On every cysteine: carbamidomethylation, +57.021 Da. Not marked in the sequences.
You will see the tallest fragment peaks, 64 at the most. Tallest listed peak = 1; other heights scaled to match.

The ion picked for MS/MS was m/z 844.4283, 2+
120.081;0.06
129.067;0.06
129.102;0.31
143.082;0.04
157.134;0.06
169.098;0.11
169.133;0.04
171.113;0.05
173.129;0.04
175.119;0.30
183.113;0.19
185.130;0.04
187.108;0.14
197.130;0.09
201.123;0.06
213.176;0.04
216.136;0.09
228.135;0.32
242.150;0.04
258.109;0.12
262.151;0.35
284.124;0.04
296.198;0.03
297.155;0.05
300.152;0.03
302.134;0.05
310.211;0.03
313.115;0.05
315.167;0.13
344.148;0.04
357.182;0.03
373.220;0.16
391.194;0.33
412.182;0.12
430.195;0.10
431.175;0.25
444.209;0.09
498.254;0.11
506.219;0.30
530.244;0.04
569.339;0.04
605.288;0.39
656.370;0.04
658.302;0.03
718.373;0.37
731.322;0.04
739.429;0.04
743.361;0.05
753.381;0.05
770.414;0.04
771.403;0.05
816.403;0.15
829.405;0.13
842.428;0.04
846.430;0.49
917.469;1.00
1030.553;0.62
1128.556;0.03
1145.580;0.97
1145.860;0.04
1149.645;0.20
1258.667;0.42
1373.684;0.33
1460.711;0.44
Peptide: GAVSDLDLAQIVDESR
Assignment confidence: 99%
Other candidates: none close
Modifications: none; Chemical formula: C70H118N20O28; Calculated monoisotopic mass: 1686.8424 Da; Precursor mass error: -0.2 ppm; Matched intensity: 78%; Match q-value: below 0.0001; Precursor neutral mass: 1686.842 Da; Stretches of unproven order: G1-A2
Fragment annotation: 175.119 (y1) | 262.151 (y2) | 391.194 (y3) | 506.219 (y4) | 605.288 (y5) | 718.373 (y6) | 846.430 (y7) | 917.469 (y8) | 1030.553 (y9) | 1145.580 (y10) | 1258.667 (y11) | 1373.684 (y12) | 1460.711 (y13) | 129.067 (b2) | 228.135 (b3) | 315.167 (b4) | 430.195 (b5) | 658.302 (b7) | 842.428 (b9) | 829.405 (y7-NH3) | 1128.556 (y10-NH3) | 297.155 (b4-H2O) | 412.182 (b5-H2O) | 753.381 (b8-H2O) | 157.134 (int(LA-CO)) | 169.098 (int(VS-H2O)) | 171.113 (int(AV)) | 185.130 (int(LA)) | 187.108 (int(VS)) | 242.150 (int(QI)) | 284.124 (int(VSD-H2O)) | 302.134 (int(VSD)) | 344.148 (int(DLD)) | 431.175 (int(SDLD))

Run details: This sample is of Microbacterium sp. origin. The sample: strain: HG3. The protein sample was treated with trypsin for digestion. Analysis was carried out on Q Exactive HF.